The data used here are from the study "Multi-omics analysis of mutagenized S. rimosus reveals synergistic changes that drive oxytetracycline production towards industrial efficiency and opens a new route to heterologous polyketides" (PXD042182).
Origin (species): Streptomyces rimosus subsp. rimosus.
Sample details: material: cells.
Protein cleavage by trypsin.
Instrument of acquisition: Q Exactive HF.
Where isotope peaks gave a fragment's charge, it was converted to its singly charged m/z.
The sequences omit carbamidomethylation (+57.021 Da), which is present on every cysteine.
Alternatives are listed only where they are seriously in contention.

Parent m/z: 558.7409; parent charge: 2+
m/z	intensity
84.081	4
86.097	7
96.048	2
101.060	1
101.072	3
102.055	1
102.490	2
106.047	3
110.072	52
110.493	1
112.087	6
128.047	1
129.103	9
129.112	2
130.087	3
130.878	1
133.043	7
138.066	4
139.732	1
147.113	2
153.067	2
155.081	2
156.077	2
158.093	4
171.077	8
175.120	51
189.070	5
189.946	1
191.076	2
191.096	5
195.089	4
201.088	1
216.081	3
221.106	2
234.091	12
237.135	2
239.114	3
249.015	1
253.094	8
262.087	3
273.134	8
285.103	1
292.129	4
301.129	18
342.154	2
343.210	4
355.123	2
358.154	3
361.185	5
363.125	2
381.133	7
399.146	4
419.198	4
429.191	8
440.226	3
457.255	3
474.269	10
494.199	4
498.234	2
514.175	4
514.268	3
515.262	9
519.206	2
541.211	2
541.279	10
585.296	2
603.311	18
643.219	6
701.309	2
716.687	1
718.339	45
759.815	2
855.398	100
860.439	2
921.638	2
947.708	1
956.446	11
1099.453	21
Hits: {"CTHDELADR": "confident, 99%"}
Precursor mass error: +0.6 ppm | Explained intensity: 66% | Backbone bonds with an ion: 7 of 8 | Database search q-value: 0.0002 | Protein match: Chromosome-partitioning protein ParB (parB, A0ABY3Z295) | Protein positions: 202-210 | Observed mass: 1115.467 Da
Marked peaks: 86.097 immonium L/I; 102.055 immonium E; 110.072 immonium H; 112.087 immonium R-NH3; 129.112 immonium R; 133.043 a1; 158.093 y1-NH3; 175.120 y1; 221.106 TH-H2O internal; 234.091 a2; 239.114 TH internal; 253.094 HD internal; 262.087 b2; 361.185 y3; 381.133 b3-H2O; 399.146 b3; 419.198 y7-H2O++; 474.269 y4; 514.175 b4; 585.296 y5-H2O; 603.311 y5; 643.219 b5; 701.309 y6-NH3; 718.339 y6; 855.398 y7; 956.446 y8